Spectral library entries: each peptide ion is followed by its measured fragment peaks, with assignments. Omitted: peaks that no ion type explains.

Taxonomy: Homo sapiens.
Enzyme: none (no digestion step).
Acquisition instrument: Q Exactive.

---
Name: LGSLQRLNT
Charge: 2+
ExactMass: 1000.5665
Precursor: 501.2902
mz_values: [74.061, 84.045, 86.097, 87.056, 102.056, 112.087, 120.066, 143.118, 171.113, 173.129, 201.123, 216.098, 217.082, 234.109, 240.134, 258.145, 503.296, 512.293, 613.344, 614.329, 631.353, 655.391, 744.437, 831.469, 888.491]
intensity_values: [6, 7, 100, 3, 9, 2, 5, 9, 22, 12, 9, 3, 5, 3, 7, 10, 9, 3, 4, 6, 32, 9, 15, 24, 54]
label: ["imm T", "imm Q-NH3", "imm L/I", "imm N", "y1-H2O", "imm R-NH3", "y1", "a2", "b2", "int(SL-CO)", "int(SL)", "y2-H2O", "y2-NH3", "y2", "b3-H2O", "b3", "y4", "int(QRLN)", "y5-H2O", "y5-NH3", "y5", "b6", "y6", "y7", "y8"]
Confidence: firm

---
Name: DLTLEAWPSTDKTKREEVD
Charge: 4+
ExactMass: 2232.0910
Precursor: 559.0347
mz_values: [159.092, 187.145, 201.124, 215.139, 229.119, 243.134, 258.125, 312.156, 314.172, 330.167, 344.183, 401.165, 415.221, 425.240, 554.284, 625.320, 643.330, 647.301, 775.396, 876.444, 986.528, 1004.539, 1119.566, 1220.615, 1289.640, 1307.650, 1404.704, 1573.763, 1590.780, 1661.819, 1772.850, 1790.864]
intensity_values: [41, 18, 27, 10, 6, 3, 3, 6, 3, 4, 4, 5, 4, 3, 3, 5, 3, 4, 6, 14, 2, 17, 6, 14, 11, 31, 100, 4, 8, 6, 5, 7]
label: ["imm W", "int(LT-CO)", "a2", "int(LT)", "b2", "int(LE)", "int(AW)", "b3-H2O", "int(LEA)", "b3", "int(TLE)", "int(PSTD)", "int(TLEA)", "b4-H2O", "b5-H2O", "b6-H2O", "b6", "y5", "y6", "y7", "y8-H2O", "y8", "y9", "y10", "y11-H2O", "y11", "y12", "y13-NH3", "y13", "y14", "y15-H2O", "y15"]
Confidence: good

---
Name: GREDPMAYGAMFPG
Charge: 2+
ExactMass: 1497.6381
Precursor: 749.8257
mz_values: [120.081, 136.076, 155.082, 173.092, 217.134, 245.129, 292.129, 320.161, 458.199, 757.325, 892.400, 920.393, 977.409, 1020.461, 1048.452, 1151.501, 1179.495, 1298.570, 1326.562]
intensity_values: [37, 16, 5, 100, 7, 14, 3, 14, 37, 10, 4, 5, 34, 8, 75, 29, 73, 58, 60]
label: ["imm F", "imm Y", "y2-H2O", "y2", "int(FP-CO)", "int(FP)", "int(AYG)", "y3", "b4", "b7", "a8", "b8", "b9", "a10", "b10", "a11", "b11", "a12", "b12"]
Confidence: firm